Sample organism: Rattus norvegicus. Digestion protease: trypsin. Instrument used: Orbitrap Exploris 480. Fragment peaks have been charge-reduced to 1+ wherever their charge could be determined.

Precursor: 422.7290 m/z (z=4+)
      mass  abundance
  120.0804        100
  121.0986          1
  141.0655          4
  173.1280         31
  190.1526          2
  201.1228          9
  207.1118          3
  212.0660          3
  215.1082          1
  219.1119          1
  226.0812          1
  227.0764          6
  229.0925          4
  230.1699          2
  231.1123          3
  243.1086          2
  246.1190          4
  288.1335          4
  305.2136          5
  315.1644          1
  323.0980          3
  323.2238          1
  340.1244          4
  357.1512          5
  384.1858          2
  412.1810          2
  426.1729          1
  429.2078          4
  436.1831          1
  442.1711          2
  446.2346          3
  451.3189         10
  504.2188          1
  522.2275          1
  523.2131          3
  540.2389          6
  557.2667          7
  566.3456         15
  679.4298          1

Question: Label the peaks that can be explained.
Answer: [(451.3189, "y1 +K[TMTpro]"), (566.3456, "y2 +D"), (679.4298, "y3 +I"), (201.1228, "b2 +SL"), (315.1644, "b3 +N"), (429.2078, "b4 +N"), (557.2667, "b5 +Q"), (412.1810, "b4-NH3"), (540.2389, "b5-NH3"), (173.1280, "a2"), (219.1119, "int FA"), (229.0925, "int NN"), (243.1086, "int NQ"), (357.1512, "int NNQ"), (504.2188, "int NNQF"), (120.0804, "imm. F"), (305.2136, "tag ion")]

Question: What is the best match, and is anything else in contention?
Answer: SLNNQFASFIDK[TMTpro]
P(correct): 99%
Not ruled out: none found

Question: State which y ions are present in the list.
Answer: y1, y2 and y3.

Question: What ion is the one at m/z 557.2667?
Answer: The ion observed at m/z 557.2667 is b5. It represents the first 5 residues (SLNNQ), charge 1+.

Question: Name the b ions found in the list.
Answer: b2, b3, b4 and b5.